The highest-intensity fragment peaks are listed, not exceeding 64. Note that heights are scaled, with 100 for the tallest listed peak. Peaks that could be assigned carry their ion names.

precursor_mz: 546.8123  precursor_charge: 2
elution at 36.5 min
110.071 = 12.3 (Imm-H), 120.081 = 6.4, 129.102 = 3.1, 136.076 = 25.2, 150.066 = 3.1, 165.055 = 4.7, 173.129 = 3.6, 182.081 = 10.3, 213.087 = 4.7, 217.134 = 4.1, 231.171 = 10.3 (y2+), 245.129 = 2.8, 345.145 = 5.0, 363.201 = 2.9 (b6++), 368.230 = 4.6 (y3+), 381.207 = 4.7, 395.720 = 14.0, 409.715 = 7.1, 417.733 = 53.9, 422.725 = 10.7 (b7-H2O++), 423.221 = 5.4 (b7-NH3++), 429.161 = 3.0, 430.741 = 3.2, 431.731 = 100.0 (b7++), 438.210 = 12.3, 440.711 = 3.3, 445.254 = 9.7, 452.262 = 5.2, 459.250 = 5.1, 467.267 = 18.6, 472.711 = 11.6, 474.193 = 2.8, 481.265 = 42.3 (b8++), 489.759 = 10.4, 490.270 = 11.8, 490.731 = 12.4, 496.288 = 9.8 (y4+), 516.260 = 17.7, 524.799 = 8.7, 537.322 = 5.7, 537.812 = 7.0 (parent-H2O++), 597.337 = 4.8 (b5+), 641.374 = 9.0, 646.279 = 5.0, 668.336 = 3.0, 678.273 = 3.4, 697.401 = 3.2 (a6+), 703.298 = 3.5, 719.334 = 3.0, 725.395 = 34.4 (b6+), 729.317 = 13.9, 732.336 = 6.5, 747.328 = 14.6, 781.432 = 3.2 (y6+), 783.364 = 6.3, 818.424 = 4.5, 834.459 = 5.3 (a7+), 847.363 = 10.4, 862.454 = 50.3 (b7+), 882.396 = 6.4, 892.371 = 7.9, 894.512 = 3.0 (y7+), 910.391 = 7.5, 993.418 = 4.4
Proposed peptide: TPIREQHVL - almost certain, 99%
Mods: none | Explained intensity: 43% | From protein: Probable ribonuclease ZC3H12D (ZC3H12D, A2A288) | Protein's organism: Homo sapiens | Measured neutral mass: 1091.610 Da

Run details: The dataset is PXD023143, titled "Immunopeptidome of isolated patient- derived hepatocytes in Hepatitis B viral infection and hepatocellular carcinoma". Species of origin: Homo sapiens. Conditions of this sample: extract: HLA-I bound peptides (immunoprecipitation). No digest: the peptides were measured without adding a protease. Which instrument and fragmentation? Orbitrap Fusion Lumos and HCD.